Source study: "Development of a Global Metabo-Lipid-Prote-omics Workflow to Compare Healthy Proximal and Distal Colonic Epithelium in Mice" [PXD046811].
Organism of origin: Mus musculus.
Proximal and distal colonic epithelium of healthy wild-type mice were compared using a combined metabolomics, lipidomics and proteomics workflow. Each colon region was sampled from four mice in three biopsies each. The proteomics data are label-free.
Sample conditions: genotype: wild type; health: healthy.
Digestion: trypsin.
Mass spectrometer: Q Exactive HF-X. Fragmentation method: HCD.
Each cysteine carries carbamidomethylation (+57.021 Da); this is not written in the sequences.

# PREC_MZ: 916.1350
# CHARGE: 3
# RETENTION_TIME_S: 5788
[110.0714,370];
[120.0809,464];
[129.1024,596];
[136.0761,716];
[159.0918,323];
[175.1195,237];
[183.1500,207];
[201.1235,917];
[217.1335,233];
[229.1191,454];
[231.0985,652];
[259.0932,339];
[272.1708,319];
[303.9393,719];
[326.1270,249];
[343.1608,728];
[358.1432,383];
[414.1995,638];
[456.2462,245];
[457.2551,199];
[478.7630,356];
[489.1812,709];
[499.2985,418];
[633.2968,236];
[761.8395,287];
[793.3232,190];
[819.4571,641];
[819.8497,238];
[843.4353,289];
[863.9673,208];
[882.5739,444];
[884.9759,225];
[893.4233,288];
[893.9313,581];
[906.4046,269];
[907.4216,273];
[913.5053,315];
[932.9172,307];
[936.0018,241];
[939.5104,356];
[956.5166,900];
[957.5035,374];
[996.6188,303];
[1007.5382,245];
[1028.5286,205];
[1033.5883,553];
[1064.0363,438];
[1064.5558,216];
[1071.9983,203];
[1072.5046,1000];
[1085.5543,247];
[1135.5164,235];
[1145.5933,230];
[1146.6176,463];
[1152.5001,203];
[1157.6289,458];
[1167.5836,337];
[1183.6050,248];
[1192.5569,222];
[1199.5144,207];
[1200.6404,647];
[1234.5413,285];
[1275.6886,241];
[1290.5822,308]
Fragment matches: imm F at 120.08, imm Y at 136.08, y1 at 175.12, a2 at 201.12, b2 at 229.12, b3 at 343.16, b4 at 414.20, int(PTEK) at 456.25, y8^2 at 478.76, y5 at 633.30, y8 at 956.52, y19^2 at 1085.55, y10-NH3 at 1183.61, y10 at 1200.64
Interpretation: DINAYNGETPTEKLPFPIIDDK[Carbamyl]GR
How sure: 40%
Not ruled out: something unlisted, 60%
Precursor neutral mass: 2745.383 Da